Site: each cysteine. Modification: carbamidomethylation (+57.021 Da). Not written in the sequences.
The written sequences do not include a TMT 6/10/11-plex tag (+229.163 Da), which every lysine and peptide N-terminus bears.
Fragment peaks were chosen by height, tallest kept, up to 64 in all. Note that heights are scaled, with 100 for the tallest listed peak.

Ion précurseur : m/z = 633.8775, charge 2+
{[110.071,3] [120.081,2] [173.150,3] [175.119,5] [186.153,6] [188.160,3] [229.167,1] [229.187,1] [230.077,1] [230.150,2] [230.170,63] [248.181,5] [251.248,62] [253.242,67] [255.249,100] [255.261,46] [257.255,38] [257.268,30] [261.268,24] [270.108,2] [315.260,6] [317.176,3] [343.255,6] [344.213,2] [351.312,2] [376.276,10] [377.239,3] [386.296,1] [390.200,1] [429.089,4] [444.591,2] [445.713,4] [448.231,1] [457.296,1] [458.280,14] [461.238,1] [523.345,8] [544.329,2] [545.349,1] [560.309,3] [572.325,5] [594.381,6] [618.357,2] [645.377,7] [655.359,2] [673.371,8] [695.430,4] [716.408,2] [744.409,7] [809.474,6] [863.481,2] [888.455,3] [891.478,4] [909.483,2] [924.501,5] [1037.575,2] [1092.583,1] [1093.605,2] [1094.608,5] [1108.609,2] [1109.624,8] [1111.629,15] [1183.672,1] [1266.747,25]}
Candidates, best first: {"LDNTAFK": "good, 90%"}
Modifications: only the fixed ones
Calculated mass: 1265.7385 Da
Bond coverage: 6 of 6
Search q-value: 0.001
Protein: RNA binding motif protein 4.1 (A0A3Q2EG00)
Location: 129-135
Species: Cyprinodon variegatus
Precursor neutral mass: 1265.740 Da
Ions assigned:
tag ion 230.170
precursor+ 1266.747
b2+ 458.280
y1+ 376.276
y2+ 523.345
b4+ 673.371
b5+ 744.409
a4+ 645.377
y3+ 594.381
y5+ 809.474
b1+ 343.255
a1+ 315.260
y6+ 924.501
b3+ 572.325
y4+ 695.430
b6+ 891.478
a3+ 544.329
a6+ 863.481
immonium F 120.081
b4-H2O+ 655.359

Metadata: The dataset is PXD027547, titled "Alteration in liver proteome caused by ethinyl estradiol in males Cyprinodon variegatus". Biological source: Cyprinodon variegatus. Digestion enzyme: trypsin. Instrument for these spectra: LTQ Orbitrap Elite.